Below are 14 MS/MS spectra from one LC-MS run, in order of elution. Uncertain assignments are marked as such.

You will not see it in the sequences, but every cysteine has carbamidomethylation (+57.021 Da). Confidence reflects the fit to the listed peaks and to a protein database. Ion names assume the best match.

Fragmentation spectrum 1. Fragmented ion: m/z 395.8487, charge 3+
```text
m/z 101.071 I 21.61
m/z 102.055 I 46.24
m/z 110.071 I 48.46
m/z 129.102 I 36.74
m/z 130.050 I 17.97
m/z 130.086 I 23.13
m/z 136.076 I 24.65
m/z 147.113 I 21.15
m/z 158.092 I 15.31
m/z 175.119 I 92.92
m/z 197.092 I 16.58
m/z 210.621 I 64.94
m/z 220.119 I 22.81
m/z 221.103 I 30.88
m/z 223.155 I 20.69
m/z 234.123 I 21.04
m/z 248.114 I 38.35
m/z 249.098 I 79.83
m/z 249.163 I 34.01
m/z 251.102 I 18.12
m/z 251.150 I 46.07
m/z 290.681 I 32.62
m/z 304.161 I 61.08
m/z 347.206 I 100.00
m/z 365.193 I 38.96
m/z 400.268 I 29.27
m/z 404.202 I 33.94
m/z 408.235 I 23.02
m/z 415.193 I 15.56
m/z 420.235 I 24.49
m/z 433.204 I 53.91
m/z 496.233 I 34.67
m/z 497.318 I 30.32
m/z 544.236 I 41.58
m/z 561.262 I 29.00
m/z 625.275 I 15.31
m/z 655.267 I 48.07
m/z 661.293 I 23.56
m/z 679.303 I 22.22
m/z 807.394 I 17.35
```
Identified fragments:
- immonium Q, 101.071
- immonium E, 102.055
- immonium H, 110.071
- y1-NH3, 158.092
- y1, 175.119
- a2, 223.155
- b2, 251.150
- y2, 304.161
- b4, 365.193
- y3-H2O, 415.193
- y3, 433.204
- b5, 496.233
- y4-NH3, 544.236
- y4, 561.262
- b6, 625.275
Peptide: LHGGMEQEER (confidence 99%)
PTMs: none | Calculated monoisotopic mass: 1184.5244 Da | Protein match: ATP-dependent DNA helicase DDX31 (DDX31, Q9H8H2) | Observed mass: 1184.524 Da

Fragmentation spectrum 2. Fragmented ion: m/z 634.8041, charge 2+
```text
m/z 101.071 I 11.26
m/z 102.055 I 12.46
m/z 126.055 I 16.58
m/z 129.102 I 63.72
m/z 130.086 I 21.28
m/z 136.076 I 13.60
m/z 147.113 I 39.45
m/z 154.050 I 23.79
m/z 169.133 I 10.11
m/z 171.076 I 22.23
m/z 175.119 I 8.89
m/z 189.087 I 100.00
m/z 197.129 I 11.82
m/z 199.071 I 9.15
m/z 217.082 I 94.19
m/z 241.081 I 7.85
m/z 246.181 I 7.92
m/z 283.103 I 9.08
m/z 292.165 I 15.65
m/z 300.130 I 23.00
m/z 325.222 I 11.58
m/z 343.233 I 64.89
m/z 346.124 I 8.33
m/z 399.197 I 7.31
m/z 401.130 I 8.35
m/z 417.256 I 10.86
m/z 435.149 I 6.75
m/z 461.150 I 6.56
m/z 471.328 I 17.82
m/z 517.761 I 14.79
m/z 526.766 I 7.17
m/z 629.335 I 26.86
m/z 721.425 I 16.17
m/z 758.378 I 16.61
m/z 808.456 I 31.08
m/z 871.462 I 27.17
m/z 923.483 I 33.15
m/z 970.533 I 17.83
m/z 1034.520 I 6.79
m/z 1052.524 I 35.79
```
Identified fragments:
- immonium E, 102.055
- y1-H2O, 129.102
- y1-NH3, 130.086
- immonium Y, 136.076
- y1, 147.113
- int(PV-CO), 169.133
- a2, 189.087
- int(PV), 197.129
- b2-H2O, 199.071
- b2, 217.082
- y2, 246.181
- int(YK), 292.165
- y3-H2O, 325.222
- y3, 343.233
- b3, 346.124
- b4, 461.150
- y4, 471.328
- y9-H2O²⁺, 517.761
- y9²⁺, 526.766
- y6, 721.425
- y7, 808.456
- y8, 923.483
- y9-H2O, 1034.520
- y9, 1052.524
Peptide: SEEDSSYKPVK (confidence 99%)
PTMs: none | Calculated monoisotopic mass: 1267.5932 Da | Protein match: Nipped-B-like protein (NIPBL, Q6KC79) | Observed mass: 1267.594 Da

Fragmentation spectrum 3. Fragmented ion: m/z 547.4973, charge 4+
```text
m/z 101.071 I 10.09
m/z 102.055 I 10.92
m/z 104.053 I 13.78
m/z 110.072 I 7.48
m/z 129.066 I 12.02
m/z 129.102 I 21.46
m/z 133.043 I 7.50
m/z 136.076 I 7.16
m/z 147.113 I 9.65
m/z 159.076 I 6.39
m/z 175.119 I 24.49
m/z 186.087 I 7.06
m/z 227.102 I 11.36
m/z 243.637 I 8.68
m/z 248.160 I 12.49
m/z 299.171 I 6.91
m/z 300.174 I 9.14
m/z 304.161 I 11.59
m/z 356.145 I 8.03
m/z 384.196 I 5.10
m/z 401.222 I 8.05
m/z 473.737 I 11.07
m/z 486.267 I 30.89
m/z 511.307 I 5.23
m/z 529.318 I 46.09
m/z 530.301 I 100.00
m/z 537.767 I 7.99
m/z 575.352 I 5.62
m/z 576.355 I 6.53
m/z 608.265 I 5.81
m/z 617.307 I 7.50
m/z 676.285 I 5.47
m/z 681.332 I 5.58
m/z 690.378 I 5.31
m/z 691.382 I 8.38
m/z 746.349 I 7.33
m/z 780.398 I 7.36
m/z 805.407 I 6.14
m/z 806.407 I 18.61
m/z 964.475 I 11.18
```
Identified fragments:
- immonium E, 102.055
- immonium M, 104.053
- y1, 175.119
- y4²⁺, 243.637
- y4, 486.267
- b14²⁺, 608.265
- y5, 617.307
- y6, 746.349
Peptide: GKDKDGDGEGAGGAPEEMPVDR (confidence 60%); else something else (confidence 40%)
Observed mass: 2185.960 Da

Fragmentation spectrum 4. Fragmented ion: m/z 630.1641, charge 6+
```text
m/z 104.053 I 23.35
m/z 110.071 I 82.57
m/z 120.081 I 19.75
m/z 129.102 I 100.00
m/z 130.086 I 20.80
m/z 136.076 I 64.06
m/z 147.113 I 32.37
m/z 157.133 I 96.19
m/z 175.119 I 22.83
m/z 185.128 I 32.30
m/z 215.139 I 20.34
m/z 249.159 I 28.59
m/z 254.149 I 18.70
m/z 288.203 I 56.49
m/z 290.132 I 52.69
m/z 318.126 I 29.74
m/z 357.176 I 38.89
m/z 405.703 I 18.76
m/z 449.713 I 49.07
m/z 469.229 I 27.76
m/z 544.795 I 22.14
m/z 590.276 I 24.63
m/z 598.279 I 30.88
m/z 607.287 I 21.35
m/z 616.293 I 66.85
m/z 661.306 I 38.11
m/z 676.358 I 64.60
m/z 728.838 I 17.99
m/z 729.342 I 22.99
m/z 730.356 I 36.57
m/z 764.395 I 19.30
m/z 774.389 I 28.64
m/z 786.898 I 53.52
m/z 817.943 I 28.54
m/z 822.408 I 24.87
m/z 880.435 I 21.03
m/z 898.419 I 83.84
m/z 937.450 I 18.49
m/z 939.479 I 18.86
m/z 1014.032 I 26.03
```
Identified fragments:
- immonium H, 110.071
- y1-H2O, 129.102
- y1-NH3, 130.086
- y1, 147.113
- b4, 357.176
- y9²⁺, 544.795
- b7-H2O, 598.279
- b7, 616.293
- y19³⁺, 676.358
- y15²⁺, 817.943
- y19²⁺, 1014.032
Peptide: TPASSTAPPISSGPGALASVPASHPAHGLAPHESQLHLK (confidence 60%); else something else (confidence 40%)
Observed mass: 3774.941 Da
Likely also present: ALSDHHIYLEGTLLKPNM[Oxidation]VTPGHACTQK (5+), giving b2 185.128, y5 607.287, b6 661.306, b7 774.389, y8 898.419, b8 937.450

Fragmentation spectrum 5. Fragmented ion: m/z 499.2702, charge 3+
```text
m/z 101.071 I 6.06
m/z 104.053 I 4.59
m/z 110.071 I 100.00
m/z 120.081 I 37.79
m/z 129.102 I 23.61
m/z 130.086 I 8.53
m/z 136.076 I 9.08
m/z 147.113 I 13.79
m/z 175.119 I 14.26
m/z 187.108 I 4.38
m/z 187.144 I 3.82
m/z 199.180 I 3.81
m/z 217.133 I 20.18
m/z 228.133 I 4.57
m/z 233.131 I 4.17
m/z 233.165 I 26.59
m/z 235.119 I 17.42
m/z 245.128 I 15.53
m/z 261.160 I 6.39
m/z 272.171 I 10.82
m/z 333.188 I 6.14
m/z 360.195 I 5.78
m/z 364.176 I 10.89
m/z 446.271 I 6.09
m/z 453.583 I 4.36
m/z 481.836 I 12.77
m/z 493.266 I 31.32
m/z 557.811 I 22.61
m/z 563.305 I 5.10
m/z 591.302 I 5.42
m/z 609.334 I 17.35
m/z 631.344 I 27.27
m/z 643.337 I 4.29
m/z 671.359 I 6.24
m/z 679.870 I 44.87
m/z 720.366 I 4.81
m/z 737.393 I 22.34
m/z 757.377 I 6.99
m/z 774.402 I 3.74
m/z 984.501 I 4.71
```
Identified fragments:
- immonium M, 104.053
- immonium H, 110.071
- immonium F, 120.081
- y1, 175.119
- int(PF-CO), 217.133
- int(LN), 228.133
- b2, 235.119
- int(PF), 245.128
- y2, 272.171
- b3-H2O, 364.176
- y11³⁺, 453.583
- parent-H2O³⁺, 493.266
- y9²⁺, 557.811
- b5-H2O, 591.302
- y10²⁺, 631.344
- y5-NH3, 643.337
- y11-NH3²⁺, 671.359
- y11²⁺, 679.870
- y6-NH3, 757.377
- y6, 774.402
- y8-NH3, 984.501
Peptide: HPFLNLNTMRPR (confidence 99%)
PTMs: none | Calculated monoisotopic mass: 1494.7878 Da | Protein match: T-box transcription factor TBX3 (TBX3, O15119) | Observed mass: 1494.789 Da
Likely also present: FIQYLASR (2+), giving b2 261.160, y3 333.188, y4 446.271, y5 609.334, y6 737.393

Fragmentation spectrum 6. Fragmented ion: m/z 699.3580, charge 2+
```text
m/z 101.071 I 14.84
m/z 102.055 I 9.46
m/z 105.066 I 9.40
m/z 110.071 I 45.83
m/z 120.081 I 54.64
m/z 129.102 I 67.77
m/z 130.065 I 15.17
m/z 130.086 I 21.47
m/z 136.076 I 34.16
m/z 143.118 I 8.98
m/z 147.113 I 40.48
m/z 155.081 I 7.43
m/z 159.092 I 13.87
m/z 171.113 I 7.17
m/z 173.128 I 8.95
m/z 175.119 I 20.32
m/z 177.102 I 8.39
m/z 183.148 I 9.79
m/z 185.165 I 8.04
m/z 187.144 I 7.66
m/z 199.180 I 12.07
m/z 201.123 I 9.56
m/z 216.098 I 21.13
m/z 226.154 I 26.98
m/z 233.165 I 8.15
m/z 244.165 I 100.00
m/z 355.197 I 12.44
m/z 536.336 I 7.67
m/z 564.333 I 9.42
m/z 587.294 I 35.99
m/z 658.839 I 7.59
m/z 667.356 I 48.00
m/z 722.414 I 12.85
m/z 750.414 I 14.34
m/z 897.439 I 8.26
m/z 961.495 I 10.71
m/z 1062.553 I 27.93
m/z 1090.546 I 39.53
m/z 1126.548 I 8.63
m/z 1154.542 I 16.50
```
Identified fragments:
- immonium Q, 101.071
- immonium E, 102.055
- immonium F, 120.081
- y1-H2O, 129.102
- y1-NH3, 130.086
- y1, 147.113
- immonium W, 159.092
- y2-H2O, 226.154
- y2, 244.165
- y3-H2O, 355.197
- a4, 536.336
- b4, 564.333
- parent-CH4SO²⁺, 667.356
- a5, 722.414
- b5, 750.414
- b6, 897.439
- b8-CH4SO, 1090.546
- a8, 1126.548
- b8, 1154.542
Peptide: RLFFWM[Oxidation]QEPK (confidence 99%)
PTMs: oxidation on M6 | Calculated monoisotopic mass: 1396.6962 Da | Protein match: Proteasomal ubiquitin receptor ADRM1 (ADRM1, Q16186) | Observed mass: 1396.701 Da

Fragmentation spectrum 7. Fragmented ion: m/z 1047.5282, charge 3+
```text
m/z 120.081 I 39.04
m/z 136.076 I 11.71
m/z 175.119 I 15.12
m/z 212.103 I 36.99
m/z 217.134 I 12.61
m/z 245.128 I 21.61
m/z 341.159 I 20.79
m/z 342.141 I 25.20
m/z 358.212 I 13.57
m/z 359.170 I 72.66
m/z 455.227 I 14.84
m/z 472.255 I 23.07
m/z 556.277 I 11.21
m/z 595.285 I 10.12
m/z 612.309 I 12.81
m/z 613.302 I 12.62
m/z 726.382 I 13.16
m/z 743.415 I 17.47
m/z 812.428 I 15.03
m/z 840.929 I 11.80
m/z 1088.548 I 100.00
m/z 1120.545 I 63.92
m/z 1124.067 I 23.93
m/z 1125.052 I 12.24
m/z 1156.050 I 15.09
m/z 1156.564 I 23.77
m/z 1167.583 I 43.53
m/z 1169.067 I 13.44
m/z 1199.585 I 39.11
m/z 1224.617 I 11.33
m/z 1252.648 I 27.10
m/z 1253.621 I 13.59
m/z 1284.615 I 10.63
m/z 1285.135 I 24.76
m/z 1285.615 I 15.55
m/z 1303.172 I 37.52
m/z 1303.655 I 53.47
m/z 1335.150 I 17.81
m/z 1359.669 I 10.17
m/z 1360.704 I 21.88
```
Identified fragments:
- immonium F, 120.081
- y1, 175.119
- b2, 212.103
- int(PF-CO), 217.134
- int(PF), 245.128
- b3-H2O, 341.159
- b3-NH3, 342.141
- int(PFL), 358.212
- b3, 359.170
- b4-NH3, 455.227
- b4, 472.255
- b5-NH3, 556.277
- b6-H2O, 612.309
- b6-NH3, 613.302
- b7-NH3, 726.382
- b7, 743.415
- b8-H2O, 812.428
- y9, 1088.548
- y21²⁺, 1120.545
- y22-CH4SO²⁺, 1124.067
- b23-NH3²⁺, 1125.052
- y22²⁺, 1156.050
- y10-H2O, 1167.583
- y23²⁺, 1199.585
- y25²⁺, 1284.615
- y26²⁺, 1335.150
Peptide: NPFLTGLSAPSPTNPFGAGEPGRPTLNQM[Oxidation]R (confidence 90%)
PTMs: oxidation on M29 | Calculated monoisotopic mass: 3139.5509 Da | Protein match: Epsin-3 (EPN3, Q9H201) | Observed mass: 3139.563 Da

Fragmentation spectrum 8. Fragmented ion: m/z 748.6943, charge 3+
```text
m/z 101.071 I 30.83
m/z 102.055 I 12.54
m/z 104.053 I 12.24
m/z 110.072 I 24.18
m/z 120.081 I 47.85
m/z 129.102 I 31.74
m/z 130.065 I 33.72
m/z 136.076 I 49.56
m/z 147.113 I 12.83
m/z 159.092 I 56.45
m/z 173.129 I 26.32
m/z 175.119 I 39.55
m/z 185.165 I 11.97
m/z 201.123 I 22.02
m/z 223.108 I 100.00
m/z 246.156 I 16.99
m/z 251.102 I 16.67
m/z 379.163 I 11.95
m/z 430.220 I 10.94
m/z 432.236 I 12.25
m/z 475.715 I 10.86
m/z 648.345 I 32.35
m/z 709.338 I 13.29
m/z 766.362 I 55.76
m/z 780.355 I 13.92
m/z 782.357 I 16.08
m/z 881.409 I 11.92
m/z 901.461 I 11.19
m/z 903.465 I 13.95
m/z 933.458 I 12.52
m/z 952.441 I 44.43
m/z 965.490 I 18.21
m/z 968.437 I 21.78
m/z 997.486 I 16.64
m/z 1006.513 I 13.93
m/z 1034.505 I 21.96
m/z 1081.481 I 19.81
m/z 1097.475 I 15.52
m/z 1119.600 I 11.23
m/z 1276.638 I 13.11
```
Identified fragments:
- immonium Q, 101.071
- immonium E, 102.055
- immonium M, 104.053
- immonium Y, 136.076
- immonium W, 159.092
- y1, 175.119
- a2, 223.108
- y2, 246.156
- b2, 251.102
- b3, 379.163
- y3, 432.236
- b5, 648.345
- y5, 709.338
- y6, 766.362
- y15-CH4SO²⁺, 901.461
- b8, 903.465
- y15²⁺, 933.458
- y7, 952.441
- y16-CH4SO²⁺, 965.490
- y16²⁺, 997.486
- y8, 1081.481
Peptide: SYQLRPGTM[Oxidation]IEWGNYWAR (confidence 95%)
PTMs: oxidation on M9 | Calculated monoisotopic mass: 2243.0582 Da | Protein match: Protein NipSnap homolog 2 (NIPSNAP2, O75323) | Observed mass: 2243.061 Da

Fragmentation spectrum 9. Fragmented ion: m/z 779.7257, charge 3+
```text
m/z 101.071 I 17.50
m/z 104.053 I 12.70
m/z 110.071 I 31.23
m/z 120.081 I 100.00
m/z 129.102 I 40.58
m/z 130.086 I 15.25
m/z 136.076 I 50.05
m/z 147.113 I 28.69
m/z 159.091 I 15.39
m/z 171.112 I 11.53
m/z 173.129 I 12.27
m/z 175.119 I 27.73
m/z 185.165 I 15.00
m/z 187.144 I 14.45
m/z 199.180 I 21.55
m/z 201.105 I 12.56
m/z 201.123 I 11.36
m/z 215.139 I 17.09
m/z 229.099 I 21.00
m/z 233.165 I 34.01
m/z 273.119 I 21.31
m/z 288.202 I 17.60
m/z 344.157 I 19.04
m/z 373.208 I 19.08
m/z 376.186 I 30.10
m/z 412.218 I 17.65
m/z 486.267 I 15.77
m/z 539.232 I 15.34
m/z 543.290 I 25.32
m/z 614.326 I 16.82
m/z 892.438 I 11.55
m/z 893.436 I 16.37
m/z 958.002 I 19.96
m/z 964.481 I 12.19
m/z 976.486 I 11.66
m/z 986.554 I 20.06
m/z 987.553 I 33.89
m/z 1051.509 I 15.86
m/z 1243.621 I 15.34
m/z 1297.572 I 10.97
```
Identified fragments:
- immonium M, 104.053
- immonium F, 120.081
- y1-H2O, 129.102
- y1-NH3, 130.086
- immonium Y, 136.076
- y1, 147.113
- b3, 273.119
- b4, 344.157
- y3, 373.208
- int(PMFY), 539.232
- y14²⁺, 892.438
- y10, 1243.621
Peptide: TGNALPMFYVYDSYITKPEK (confidence 90%)
PTMs: none | Calculated monoisotopic mass: 2336.1399 Da | Protein match: Glycoprotein endo-alpha-1,2-mannosidase (MANEA, Q5SRI9) | Observed mass: 2336.155 Da

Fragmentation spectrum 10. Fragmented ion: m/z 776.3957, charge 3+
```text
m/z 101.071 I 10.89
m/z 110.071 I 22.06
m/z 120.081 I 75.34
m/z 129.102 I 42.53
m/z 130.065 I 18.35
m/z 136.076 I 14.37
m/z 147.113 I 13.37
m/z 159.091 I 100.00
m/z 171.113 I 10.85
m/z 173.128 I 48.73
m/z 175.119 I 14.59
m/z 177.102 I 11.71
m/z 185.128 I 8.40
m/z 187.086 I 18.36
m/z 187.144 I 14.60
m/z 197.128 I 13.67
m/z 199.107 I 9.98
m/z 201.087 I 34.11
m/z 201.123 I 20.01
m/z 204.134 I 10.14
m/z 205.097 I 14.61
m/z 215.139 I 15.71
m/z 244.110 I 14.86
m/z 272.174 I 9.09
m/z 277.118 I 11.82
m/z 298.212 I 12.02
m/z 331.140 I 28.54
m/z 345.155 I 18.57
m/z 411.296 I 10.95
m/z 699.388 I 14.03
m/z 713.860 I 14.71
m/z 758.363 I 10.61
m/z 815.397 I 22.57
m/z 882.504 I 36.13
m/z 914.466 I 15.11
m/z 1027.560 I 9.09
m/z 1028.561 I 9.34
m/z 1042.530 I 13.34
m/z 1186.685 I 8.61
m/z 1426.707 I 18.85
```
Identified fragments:
- immonium H, 110.071
- y1-H2O, 129.102
- y1, 147.113
- immonium W, 159.091
- b3, 331.140
- int(TGW), 345.155
- y12²⁺, 713.860
- y8, 882.504
- y9, 1042.530
- y12, 1426.707
Peptide: SGWLTGWLPTWCPTSISHLK (confidence 90%)
PTMs: only the fixed ones | Calculated monoisotopic mass: 2326.1569 Da | Protein match: 1-acylglycerol-3-phosphate O-acyltransferase ABHD5 (ABHD5, Q8WTS1) | Observed mass: 2326.165 Da
Likely also present: ALLLLLVGGVDQSPR (2+), giving y1 175.119, b2 185.128, b3 298.212, b4 411.296, y8 815.397, y9 914.466

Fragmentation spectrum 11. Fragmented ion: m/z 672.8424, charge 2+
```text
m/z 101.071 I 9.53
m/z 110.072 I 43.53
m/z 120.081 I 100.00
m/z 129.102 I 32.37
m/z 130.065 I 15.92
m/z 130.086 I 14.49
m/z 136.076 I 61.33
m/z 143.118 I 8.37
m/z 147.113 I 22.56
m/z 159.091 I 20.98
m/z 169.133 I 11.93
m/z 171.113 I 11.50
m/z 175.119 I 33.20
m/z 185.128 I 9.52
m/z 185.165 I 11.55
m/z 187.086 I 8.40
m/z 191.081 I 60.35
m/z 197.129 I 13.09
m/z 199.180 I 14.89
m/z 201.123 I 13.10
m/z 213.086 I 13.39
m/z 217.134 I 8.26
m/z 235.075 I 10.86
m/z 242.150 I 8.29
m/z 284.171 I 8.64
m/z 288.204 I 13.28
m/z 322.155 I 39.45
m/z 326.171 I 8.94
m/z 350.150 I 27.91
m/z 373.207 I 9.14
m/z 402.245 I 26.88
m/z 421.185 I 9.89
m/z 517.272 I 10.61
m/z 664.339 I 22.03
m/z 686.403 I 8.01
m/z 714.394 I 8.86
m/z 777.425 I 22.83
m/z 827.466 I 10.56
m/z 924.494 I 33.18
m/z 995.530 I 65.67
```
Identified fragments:
- immonium F, 120.081
- immonium Y, 136.076
- immonium W, 159.091
- y1, 175.119
- y2, 288.204
- a2, 322.155
- b2, 350.150
- y3, 402.245
- b3, 421.185
- y4, 517.272
- y5, 664.339
- y6, 777.425
- y7, 924.494
- y8, 995.530
Peptide: YWAFLFDNLR (confidence 99%)
PTMs: none | Calculated monoisotopic mass: 1343.6663 Da | Protein match: S phase cyclin A-associated protein in the endoplasmic reticulum (SCAPER, Q9BY12) | Observed mass: 1343.670 Da

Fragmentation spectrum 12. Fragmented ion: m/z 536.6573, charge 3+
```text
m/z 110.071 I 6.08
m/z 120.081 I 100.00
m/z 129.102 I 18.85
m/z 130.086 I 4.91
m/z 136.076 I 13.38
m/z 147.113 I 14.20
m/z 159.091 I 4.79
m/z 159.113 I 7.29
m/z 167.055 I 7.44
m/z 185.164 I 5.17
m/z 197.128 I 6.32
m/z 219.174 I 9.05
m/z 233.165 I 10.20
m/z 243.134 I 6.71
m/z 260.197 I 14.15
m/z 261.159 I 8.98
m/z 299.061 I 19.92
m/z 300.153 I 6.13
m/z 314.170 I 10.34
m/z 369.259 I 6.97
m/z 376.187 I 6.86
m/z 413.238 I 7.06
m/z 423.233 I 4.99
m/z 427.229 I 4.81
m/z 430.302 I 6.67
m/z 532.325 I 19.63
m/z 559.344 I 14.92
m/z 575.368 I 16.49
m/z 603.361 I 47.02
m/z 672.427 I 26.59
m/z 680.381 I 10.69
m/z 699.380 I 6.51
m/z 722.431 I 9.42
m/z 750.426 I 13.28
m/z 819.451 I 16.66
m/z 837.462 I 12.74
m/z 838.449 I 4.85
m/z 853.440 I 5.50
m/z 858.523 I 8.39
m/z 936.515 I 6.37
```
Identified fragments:
- b2-NH3²⁺, 120.081
- y1-H2O, 129.102
- y1-NH3, 130.086
- immonium Y, 136.076
- y1, 147.113
- int(LE), 243.134
- y2, 260.197
- int(EAV), 300.153
- int(LEA), 314.170
- b3, 369.259
- int(VLEA), 413.238
- y4, 430.302
- b4, 532.325
- y5, 559.344
- a5, 575.368
- b5, 603.361
- y6, 672.427
- b13-H2O²⁺, 722.431
- b6, 750.426
- b7-H2O, 819.451
- b7, 837.462
- y8, 858.523
Peptide: RVLYAFSVLEAVLK (confidence 99%)
PTMs: none | Calculated monoisotopic mass: 1606.9447 Da | Protein match: Protein DOP1B (DOP1B, Q9Y3R5) | Observed mass: 1606.950 Da

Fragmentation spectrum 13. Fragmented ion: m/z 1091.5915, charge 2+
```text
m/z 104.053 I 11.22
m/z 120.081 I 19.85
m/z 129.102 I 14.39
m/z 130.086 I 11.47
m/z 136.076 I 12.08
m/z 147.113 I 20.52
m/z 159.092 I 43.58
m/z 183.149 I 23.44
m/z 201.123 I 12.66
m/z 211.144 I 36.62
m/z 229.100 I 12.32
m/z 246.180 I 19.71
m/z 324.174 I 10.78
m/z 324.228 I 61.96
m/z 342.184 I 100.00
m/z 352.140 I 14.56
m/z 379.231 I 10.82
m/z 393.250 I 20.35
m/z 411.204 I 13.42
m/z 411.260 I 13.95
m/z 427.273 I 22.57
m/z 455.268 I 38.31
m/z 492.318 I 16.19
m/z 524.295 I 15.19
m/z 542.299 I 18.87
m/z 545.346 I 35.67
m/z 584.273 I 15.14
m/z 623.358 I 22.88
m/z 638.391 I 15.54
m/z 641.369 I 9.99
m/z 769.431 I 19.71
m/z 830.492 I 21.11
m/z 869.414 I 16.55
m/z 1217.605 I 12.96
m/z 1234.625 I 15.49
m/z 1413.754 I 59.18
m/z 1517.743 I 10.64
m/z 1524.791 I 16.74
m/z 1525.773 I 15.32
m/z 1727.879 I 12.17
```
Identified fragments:
- immonium M, 104.053
- y1-H2O, 129.102
- y1-NH3, 130.086
- y1, 147.113
- immonium W, 159.092
- int(PL-CO), 183.149
- int(LS), 201.123
- int(PL), 211.144
- b2, 229.100
- y2, 246.180
- b3-H2O, 324.174
- int(PLL), 324.228
- b3, 342.184
- int(PLLS), 411.260
- a4, 427.273
- b4, 455.268
- b5-H2O, 524.295
- b5, 542.299
- y4, 545.346
- b6-H2O, 623.358
- int(PLLSVQ), 638.391
- b6, 641.369
- b7, 769.431
- y6, 830.492
- y12, 1413.754
- y13-NH3, 1524.791
Peptide: MPLLSVQPVSNADWVWLVK (confidence 99%)
PTMs: none | Calculated monoisotopic mass: 2181.1656 Da | Protein match: Brefeldin A-inhibited guanine nucleotide-exchange protein 3 (ARFGEF3, Q5TH69) | Observed mass: 2181.168 Da

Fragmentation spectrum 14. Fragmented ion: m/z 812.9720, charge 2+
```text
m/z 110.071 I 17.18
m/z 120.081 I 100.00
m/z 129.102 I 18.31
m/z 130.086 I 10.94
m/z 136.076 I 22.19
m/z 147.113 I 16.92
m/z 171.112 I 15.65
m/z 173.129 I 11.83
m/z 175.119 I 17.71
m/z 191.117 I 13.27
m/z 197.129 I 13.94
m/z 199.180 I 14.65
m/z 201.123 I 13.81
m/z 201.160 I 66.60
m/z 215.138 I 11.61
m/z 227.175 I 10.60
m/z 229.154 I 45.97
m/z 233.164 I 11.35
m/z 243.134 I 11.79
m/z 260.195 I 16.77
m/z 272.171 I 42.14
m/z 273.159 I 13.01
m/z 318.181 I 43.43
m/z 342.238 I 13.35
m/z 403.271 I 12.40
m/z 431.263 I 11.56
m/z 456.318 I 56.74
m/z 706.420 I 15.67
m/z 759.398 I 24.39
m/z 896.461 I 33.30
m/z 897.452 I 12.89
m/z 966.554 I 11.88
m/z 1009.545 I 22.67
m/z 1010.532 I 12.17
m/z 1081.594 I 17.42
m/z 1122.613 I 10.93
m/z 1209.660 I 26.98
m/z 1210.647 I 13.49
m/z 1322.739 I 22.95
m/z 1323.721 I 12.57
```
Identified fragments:
- immonium F, 120.081
- y1-H2O, 129.102
- y1-NH3, 130.086
- immonium Y, 136.076
- y1, 147.113
- b2, 171.112
- y2, 260.195
- b3, 318.181
- y3-NH3, 342.238
- a4, 403.271
- b4, 431.263
- y4, 456.318
- y6, 706.420
- y8, 966.554
- y9, 1081.594
Peptide: LGFLLDFISYPVIK (confidence 99%)
PTMs: none | Calculated monoisotopic mass: 1623.9276 Da | Protein match: Sodium-independent sulfate anion transporter (SLC26A11, Q86WA9) | Observed mass: 1623.929 Da

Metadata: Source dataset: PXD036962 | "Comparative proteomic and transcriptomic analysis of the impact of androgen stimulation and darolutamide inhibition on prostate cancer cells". Taxon: Homo sapiens. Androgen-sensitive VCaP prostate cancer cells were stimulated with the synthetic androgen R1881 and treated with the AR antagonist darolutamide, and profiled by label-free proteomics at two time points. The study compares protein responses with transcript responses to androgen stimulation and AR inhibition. The sample: strain: VCaP; material: prostate cancer cell line. Peptides were produced with trypsin as the protease. The measurements used Q Exactive Plus as the mass spectrometer and HCD for fragmentation.